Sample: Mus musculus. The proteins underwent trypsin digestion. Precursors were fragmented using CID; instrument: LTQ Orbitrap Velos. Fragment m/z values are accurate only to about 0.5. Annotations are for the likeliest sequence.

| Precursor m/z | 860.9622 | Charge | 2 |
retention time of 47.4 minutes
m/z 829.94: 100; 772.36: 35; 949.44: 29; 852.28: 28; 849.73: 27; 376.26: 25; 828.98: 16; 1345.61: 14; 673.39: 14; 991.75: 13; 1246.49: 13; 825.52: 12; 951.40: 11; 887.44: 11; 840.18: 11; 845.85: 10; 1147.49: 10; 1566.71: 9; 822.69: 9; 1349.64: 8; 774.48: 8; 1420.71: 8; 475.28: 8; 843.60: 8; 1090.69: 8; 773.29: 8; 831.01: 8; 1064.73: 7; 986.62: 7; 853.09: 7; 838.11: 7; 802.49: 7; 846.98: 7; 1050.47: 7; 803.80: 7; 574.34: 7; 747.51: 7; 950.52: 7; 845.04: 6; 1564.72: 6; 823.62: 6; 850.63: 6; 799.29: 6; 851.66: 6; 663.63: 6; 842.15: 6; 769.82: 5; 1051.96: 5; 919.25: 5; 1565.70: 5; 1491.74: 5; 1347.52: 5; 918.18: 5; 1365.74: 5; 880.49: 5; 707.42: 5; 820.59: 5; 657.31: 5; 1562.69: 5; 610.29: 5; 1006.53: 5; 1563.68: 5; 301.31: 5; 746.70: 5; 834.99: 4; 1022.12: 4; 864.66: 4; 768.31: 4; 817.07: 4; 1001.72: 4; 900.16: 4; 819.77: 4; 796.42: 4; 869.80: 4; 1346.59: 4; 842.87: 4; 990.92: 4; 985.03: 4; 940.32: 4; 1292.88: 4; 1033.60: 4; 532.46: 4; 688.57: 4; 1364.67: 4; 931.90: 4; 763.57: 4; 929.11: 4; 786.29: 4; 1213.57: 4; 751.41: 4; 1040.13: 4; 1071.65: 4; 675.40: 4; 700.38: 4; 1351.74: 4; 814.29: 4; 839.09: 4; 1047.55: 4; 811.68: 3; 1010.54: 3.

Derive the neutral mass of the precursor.
1719.910 Da [(m/z − 1.00728) × 2].

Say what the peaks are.
376.26 y1 +K[+229.1629]; 475.28 y2 +V; 574.34 y3 +V; 688.57 y4 +N; 802.49 y5 +N; 949.44 y6 +F; 1349.64 y9 +GC[+125.0477]D; 1420.71 y10 +A; 301.31 b1 +[+229.1629]-A; 657.31 b4 +AGC[+125.0477]; 772.36 b5 +D; 1147.49 b8 +FNN; 1246.49 b9 +V; 1345.61 b10 +V; 1047.55 y7-NH3; 773.29 b5 M+1; 950.52 y6 M+1; 1346.59 b10 M+1

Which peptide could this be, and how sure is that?
[+229.1629]-AAGC[+125.0477]DFNNVVK[+229.1629]
Match probability: 99%

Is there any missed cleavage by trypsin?
Missed sites: 0.

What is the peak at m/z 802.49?
The peak at m/z 802.49 is the ion y5, which here means the last 5 residues (NNVVK), charge 1+.

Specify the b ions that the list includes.
b1, b4, b5, b8, b9 and b10.